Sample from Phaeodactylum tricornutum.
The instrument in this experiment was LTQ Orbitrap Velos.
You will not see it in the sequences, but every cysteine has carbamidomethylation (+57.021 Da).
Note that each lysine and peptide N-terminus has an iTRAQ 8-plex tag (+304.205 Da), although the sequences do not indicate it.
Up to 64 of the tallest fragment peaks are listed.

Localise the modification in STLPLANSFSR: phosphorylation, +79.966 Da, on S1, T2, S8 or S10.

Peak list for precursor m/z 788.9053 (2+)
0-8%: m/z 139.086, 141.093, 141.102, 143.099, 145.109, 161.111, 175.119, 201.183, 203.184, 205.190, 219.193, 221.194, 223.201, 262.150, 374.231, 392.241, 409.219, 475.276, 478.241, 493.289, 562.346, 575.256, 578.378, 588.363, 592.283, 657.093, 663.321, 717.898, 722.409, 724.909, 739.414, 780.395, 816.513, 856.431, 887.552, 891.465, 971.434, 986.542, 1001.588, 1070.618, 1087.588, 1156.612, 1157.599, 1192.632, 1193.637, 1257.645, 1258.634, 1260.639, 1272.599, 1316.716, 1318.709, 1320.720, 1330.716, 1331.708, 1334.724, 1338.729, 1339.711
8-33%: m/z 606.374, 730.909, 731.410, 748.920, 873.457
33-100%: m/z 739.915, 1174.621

The answer is S8, corresponding to STLPLANS(+79.97)FSR. The assignment to S8 agrees with y2 at 262.150 and y3 at 409.219, while the assignment to S10 does not. Ion evidence (b2 at 493.289, b3 at 606.374 and y8 at 971.434) fits S8, not T2. The ions b1 at 392.241, b2 at 493.289 and b3 at 606.374 fit S8 and not S1.

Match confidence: confident, 99%
Annotated peaks: 175.119 y1 +R | 262.150 y2 +S | 409.219 y3 +F | 971.434 y8 | 392.241 b1 +S | 493.289 b2 +T | 606.374 b3 +L | 816.513 b5 +PL | 887.552 b6 +A | 1001.588 b7 +N | 478.241 y4-H3PO4 | 592.283 y5-H3PO4 | 663.321 y6-H3PO4 | 873.457 y8-H3PO4 | 986.542 y9-H3PO4 | 1087.588 y10-H3PO4 | 475.276 b2-H2O | 588.363 b3-H2O | 1070.618 b8-H3PO4 | 578.378 a3 | 739.915 p-H3PO4²⁺ | 780.395 p-NH3²⁺